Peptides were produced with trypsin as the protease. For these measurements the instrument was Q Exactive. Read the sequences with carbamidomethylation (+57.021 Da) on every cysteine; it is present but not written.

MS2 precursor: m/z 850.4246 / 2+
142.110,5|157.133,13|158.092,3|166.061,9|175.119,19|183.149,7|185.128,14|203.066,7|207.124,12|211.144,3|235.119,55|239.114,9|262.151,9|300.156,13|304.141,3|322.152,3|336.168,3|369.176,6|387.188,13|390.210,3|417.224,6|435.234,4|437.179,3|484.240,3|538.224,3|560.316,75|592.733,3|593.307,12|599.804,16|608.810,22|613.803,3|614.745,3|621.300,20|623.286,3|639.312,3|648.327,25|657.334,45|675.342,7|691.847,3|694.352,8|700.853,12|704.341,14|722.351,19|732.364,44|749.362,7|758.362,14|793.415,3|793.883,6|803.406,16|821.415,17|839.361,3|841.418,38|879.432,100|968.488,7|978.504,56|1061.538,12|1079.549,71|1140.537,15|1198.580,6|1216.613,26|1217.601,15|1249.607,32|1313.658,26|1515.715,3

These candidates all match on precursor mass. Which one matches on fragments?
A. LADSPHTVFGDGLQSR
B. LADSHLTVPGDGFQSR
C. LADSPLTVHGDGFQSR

Choose A, LADSPHTVFGDGLQSR. Compare the matched b and y ions: 26 for A, 12 for B and 15 for C.

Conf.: confident
Fragment matches:
mz,ion
157.133,a2
158.092,y1-NH3
175.119,y1
185.128,b2
203.066,DS internal
207.124,PH-CO internal
235.119,PH internal
239.114,HT internal
262.151,y2
300.156,b3
304.141,SPH-H2O internal
322.152,SPH internal
336.168,PHT internal
369.176,b4-H2O
387.188,b4
390.210,y3
435.234,PHTV internal
437.179,DSPH internal
484.240,b5
560.316,y5
593.307,a6
599.804,y11-H2O^2
608.810,y11^2
621.300,b6
648.327,y12-H2O^2
657.334,y12^2
675.342,y6
691.847,y13-H2O^2
694.352,a7
700.853,y13^2
704.341,b7-H2O
722.351,b7
732.364,y7
749.362,y14-H2O^2
758.362,y14^2
793.883,y15^2
803.406,b8-H2O
821.415,b8
841.418,prec-H2O^2
879.432,y8
968.488,b9
978.504,y9
1061.538,y10-H2O
1079.549,y10
1140.537,b11
1216.613,y11
1313.658,y12
1515.715,y14